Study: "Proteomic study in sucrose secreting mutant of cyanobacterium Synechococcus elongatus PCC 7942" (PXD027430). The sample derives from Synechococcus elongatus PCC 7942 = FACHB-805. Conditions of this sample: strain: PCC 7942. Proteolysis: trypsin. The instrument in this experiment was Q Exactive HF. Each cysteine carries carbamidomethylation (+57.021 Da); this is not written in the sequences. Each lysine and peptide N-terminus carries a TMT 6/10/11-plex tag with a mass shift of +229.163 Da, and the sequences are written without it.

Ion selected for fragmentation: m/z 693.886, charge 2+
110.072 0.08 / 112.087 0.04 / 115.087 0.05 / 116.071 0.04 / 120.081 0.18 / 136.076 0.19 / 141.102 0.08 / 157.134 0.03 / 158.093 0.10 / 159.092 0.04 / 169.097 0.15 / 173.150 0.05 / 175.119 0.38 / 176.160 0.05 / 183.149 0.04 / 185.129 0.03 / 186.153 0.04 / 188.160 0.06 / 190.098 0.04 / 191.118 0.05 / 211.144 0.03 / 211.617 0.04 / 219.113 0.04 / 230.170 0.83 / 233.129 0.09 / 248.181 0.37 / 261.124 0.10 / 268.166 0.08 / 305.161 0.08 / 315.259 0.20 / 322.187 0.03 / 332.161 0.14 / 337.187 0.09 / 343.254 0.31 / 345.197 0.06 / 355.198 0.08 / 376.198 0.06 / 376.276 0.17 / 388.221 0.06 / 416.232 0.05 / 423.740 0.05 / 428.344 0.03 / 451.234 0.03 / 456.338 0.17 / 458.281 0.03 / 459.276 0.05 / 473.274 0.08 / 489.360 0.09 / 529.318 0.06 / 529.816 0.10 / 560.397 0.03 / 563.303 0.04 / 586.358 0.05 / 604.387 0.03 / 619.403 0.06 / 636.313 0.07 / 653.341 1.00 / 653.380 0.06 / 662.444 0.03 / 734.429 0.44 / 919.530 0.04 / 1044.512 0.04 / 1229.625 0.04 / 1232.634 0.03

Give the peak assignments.
653.341 y(5); 230.170 intact tag; 734.429 b(4); 175.119 y(1); 343.254 b(1); 315.259 a(1); 136.076 imm Y; 120.081 imm F; 456.338 b(2); 332.161 int PYA; 158.093 y(1)-NH3; 261.124 int PY; 233.129 int PY-CO; 305.161 y(2)-NH3; 636.313 y(5)-NH3; 619.403 b(3); 376.198 y(3)-NH3; 191.118 int AF-CO; 112.087 imm R-NH3; 219.113 int AF; 1044.512 y(8); 428.344 a(2); 322.187 y(2)

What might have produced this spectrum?
IIYDPYAFR
Estimated probability: 0.99

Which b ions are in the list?
b1, b2, b3 and b4.

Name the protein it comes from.
1,4-alpha-glucan branching enzyme GlgB (glgB, P16954), residues 103 to 111.

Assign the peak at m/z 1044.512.
It is y(8) at m/z 1044.512: the last 8 residues (IYDPYAFR), charge 1+.

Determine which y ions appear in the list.
y1, y2, y5 and y8.